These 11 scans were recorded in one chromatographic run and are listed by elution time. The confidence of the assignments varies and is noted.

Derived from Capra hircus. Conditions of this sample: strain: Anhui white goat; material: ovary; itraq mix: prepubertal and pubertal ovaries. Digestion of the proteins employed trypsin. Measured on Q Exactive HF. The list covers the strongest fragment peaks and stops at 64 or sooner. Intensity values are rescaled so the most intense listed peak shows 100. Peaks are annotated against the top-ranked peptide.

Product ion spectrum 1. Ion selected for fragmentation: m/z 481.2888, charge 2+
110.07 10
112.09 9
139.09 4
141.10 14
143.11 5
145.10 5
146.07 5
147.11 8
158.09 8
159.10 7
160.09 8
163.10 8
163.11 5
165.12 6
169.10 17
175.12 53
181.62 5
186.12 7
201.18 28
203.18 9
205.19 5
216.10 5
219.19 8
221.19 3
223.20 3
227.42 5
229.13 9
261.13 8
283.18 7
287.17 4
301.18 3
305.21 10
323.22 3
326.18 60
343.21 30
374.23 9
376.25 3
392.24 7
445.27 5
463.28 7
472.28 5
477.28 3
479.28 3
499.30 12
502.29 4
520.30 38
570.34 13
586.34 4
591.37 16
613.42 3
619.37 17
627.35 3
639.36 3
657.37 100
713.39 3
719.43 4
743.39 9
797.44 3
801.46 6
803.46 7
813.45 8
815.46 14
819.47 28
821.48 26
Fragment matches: y3-NH3+ 326.18 | y1+ 175.12 | b3+ 520.30 | y3+ 343.21 | b4+ 619.37 | a4+ 591.37 | y5+ 499.30 | immonium R-NH3 112.09 | y2-NH3+ 229.13 | y1-NH3+ 158.09 | b2+ 463.28 | prec-H2O++ 472.28 | b2-H2O+ 445.27 | b3-H2O+ 502.29 | y6+ 586.34 | b1+ 376.25
ID: (itraq8)-ASGVPAR, 0.30 / none of these, 0.70

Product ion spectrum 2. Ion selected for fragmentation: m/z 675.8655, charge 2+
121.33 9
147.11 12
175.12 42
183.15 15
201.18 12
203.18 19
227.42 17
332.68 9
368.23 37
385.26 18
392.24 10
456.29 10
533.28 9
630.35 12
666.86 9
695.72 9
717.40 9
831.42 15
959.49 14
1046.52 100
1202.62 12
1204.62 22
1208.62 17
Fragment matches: b8-NH3+ 1046.52 | y1+ 175.12 | y3-NH3+ 368.23 | y3+ 385.26 | y8+ 831.42 | y9+ 959.49 | y6+ 630.35 | b1+ 392.24 | y4+ 456.29 | y7+ 717.40 | prec-H2O++ 666.86
ID: (itraq8)-SQNSSSAPIR, 0.98
Molecular formula: C48[13C]7H95N18[15N]O20 | Calculated monoisotopic mass: 1349.7206 Da | Explained intensity: 63% | Bonds covered: 7 of 9 | Protein's organism: Capra hircus

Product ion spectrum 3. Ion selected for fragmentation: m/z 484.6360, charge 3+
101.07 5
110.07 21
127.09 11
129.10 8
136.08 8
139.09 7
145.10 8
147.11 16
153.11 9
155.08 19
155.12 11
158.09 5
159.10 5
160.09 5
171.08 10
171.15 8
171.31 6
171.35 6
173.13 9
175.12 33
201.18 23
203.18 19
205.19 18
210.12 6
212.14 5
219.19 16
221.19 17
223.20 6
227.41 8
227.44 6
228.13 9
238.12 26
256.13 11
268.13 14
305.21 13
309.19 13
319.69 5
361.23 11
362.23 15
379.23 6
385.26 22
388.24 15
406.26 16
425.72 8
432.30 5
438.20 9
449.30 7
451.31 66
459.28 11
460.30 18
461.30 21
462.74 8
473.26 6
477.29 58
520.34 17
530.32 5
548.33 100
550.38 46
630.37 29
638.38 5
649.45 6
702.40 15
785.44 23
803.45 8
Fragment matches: b3+ 548.33 | y1+ 451.31 | b2+ 477.29 | y2+ 550.38 | b6-H2O+ 785.44 | a3+ 520.34 | b1+ 406.26 | b5+ 702.40 | whole tag 305.21 | b2-H2O+ 459.28 | b6+ 803.45 | a2+ 449.30 | y3+ 649.45 | b3-H2O+ 530.32
ID: (itraq8)-TAAPGTVVK(itraq8), 0.95
Molecular formula: C51[13C]14H114N16[15N]2O18 | Calculated monoisotopic mass: 1450.8969 Da | Explained intensity: 40% | Bonds covered: 7 of 8

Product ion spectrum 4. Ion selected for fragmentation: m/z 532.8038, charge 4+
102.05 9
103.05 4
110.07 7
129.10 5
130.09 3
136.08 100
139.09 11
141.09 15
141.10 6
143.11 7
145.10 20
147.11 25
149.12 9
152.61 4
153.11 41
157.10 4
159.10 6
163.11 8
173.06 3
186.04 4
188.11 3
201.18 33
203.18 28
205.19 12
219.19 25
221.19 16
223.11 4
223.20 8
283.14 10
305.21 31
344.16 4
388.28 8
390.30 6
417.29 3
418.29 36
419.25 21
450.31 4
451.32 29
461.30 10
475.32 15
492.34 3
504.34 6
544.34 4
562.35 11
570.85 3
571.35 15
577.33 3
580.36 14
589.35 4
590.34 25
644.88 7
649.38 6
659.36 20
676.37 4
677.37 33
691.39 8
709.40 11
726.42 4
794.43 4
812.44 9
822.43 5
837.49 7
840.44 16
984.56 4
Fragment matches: nothing assigned
ID: no peptide assigned

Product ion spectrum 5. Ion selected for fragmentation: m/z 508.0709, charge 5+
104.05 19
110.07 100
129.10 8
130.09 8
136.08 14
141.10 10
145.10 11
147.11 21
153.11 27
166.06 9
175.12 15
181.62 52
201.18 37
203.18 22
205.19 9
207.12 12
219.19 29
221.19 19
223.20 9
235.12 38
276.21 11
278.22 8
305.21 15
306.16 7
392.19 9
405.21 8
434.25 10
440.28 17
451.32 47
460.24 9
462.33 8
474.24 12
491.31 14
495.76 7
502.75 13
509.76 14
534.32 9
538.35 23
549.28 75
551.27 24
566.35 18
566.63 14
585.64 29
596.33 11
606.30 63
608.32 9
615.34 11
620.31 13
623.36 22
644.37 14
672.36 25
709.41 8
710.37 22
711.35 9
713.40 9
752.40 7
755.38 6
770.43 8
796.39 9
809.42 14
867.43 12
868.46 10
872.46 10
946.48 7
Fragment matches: nothing assigned
ID: not identified

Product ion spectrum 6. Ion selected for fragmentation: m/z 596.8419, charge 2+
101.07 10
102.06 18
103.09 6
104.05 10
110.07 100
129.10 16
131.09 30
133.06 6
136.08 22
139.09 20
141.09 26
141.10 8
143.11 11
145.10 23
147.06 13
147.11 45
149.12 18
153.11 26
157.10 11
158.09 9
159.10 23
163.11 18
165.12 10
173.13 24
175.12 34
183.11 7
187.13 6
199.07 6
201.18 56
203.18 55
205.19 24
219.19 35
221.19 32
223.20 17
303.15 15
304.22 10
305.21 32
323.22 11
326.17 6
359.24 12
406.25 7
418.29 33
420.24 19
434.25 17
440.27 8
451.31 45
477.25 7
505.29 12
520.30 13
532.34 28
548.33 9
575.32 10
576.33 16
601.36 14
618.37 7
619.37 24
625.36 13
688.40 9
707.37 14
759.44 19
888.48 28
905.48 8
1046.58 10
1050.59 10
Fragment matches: y1+ 175.12 | y7+ 759.44 | immonium E 102.06 | b1+ 434.25 | y3+ 359.24 | b2+ 505.29 | y5+ 575.32 | y6+ 688.40 | y1-NH3+ 158.09 | b6+ 905.48 | b3+ 618.37
ID: (itraq8)-EALSEALR, 0.85 / none of these, 0.15
Molecular formula: C44[13C]7H89N14[15N]O17 | Calculated monoisotopic mass: 1191.6766 Da | Explained intensity: 12% | Bonds covered: 6 of 7

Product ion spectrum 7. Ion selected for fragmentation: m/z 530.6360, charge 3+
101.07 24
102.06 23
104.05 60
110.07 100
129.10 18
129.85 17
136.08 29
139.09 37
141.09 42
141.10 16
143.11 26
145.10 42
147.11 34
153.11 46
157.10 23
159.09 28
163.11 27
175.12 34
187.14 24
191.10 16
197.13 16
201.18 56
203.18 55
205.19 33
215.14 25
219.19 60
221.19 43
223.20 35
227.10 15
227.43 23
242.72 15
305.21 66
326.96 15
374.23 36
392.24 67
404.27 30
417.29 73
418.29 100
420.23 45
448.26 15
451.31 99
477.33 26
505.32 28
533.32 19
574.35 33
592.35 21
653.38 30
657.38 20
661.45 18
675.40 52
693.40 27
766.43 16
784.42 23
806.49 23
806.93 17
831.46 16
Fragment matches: y1+ 451.31 | b1+ 392.24 | whole tag 305.21 | immonium M 104.05 | b4-H2O+ 675.40 | b3-H2O+ 574.35 | y3+ 653.38 | b2+ 505.32 | b4+ 693.40 | a2+ 477.33 | b5+ 806.49 | y4+ 784.42 | b3+ 592.35
ID: (itraq8)-SISTLMSDK(itraq8), 0.90
Molecular formula: C54[13C]14H120N16[15N]2O22S | Calculated monoisotopic mass: 1588.8956 Da | Explained intensity: 28% | Bonds covered: 7 of 8

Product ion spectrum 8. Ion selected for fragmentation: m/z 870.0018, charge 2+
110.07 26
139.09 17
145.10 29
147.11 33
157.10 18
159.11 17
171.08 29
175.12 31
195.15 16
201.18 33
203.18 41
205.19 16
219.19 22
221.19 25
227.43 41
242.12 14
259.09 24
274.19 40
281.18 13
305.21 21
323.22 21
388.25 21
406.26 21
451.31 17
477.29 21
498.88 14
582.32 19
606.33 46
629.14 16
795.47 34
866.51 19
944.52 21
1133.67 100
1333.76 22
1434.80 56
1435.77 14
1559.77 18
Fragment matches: y11+ 1133.67 | b3+ 606.33 | y2+ 274.19 | y7+ 795.47 | y1+ 175.12 | y13+ 1333.76 | b2+ 477.29 | b7+ 944.52 | b1+ 406.26 | whole tag 305.21 | y5-NH3+ 582.32 | y8+ 866.51
ID: (itraq8)-TAEPGLAPVPVEVR, 0.90
Molecular formula: C71[13C]7H131N20[15N]O23 | Calculated monoisotopic mass: 1737.9932 Da | Explained intensity: 40% | Bonds covered: 7 of 13 | Protein's organism: Capra hircus

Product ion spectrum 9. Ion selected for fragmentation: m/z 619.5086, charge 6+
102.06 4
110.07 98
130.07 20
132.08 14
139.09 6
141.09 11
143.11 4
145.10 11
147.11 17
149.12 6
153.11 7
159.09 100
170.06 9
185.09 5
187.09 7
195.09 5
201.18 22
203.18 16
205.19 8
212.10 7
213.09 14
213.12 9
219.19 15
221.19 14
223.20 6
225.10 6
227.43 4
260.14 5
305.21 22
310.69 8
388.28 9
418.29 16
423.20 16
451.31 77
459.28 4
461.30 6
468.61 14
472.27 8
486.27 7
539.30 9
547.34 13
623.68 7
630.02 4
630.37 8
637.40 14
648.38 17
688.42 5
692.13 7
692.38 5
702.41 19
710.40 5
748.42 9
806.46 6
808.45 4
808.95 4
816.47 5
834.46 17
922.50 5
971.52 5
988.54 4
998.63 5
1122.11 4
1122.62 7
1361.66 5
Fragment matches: nothing assigned
ID: unidentified

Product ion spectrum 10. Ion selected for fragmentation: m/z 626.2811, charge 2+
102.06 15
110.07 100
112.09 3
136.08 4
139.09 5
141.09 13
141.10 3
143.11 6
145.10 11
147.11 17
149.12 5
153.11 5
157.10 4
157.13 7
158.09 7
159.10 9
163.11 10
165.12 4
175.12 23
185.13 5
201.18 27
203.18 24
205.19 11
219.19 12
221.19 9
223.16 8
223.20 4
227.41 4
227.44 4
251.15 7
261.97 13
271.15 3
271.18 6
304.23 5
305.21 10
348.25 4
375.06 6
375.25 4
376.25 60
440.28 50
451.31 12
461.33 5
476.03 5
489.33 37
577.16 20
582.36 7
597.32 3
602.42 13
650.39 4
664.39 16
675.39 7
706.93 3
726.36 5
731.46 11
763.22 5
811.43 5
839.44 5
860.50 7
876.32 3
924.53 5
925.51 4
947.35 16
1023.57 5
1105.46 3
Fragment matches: nothing assigned
ID: no confident match

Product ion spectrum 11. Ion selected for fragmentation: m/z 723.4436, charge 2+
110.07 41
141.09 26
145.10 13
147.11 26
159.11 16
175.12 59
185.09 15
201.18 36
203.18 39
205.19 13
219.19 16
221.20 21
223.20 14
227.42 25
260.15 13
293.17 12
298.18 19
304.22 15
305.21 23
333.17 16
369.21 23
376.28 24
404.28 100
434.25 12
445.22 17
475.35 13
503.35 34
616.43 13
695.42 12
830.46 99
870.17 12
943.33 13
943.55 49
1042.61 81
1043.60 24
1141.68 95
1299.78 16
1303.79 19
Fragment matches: b1+ 404.28 | y6+ 830.46 | y8+ 1042.61 | y1+ 175.12 | y7+ 943.55 | b2+ 503.35 | a1+ 376.28 | whole tag 305.21 | b3+ 616.43 | a2+ 475.35
ID: (itraq8)-VVIDRRLDR, 0.25 / none of these, 0.75